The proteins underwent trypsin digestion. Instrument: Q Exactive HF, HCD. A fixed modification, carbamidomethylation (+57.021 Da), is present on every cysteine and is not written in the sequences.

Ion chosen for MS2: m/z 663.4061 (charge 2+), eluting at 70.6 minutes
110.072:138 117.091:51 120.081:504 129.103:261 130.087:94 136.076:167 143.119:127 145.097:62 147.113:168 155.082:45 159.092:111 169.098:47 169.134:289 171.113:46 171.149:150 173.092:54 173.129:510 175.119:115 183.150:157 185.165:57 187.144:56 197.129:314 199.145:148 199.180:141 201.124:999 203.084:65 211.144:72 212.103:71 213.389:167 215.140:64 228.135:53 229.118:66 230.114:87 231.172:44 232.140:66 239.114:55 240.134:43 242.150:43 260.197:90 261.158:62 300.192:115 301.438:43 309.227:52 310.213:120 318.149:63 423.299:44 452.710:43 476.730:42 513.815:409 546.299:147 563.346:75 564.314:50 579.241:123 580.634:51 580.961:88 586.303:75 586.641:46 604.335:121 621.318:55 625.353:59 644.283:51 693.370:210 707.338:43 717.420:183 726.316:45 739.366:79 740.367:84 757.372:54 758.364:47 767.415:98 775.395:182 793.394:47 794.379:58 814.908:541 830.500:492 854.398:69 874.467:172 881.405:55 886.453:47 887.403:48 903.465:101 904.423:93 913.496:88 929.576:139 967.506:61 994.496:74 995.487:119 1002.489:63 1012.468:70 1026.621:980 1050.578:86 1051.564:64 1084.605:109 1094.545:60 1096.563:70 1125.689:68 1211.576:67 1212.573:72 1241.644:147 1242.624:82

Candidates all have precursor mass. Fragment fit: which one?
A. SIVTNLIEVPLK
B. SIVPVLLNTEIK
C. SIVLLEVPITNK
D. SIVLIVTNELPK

SIVPVLLNTEIK, listed as B.

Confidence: 99%
Peak identities: 129.103 -> y1-H2O, 130.087 -> y1-NH3, 147.113 -> y1, 173.129 -> a2, 201.124 -> b2, 260.197 -> y2, 300.192 -> b3, 310.213 -> int(IVP), 423.299 -> int(PVLL), 513.815 -> y9 2+, 563.346 -> y10 2+, 604.335 -> y5, 717.420 -> y6, 830.500 -> y7, 929.576 -> y8, 1026.621 -> y9, 1125.689 -> y10
Apparently also in the isolation window: TAGINGELM[Oxidation]PLVLTEAEGR/3 at m/z 663.01, with 173.092 -> b2, 175.119 -> y1, 230.114 -> b3, 232.140 -> y2, 775.395 -> y7, 874.467 -> y8, 1084.605 -> y10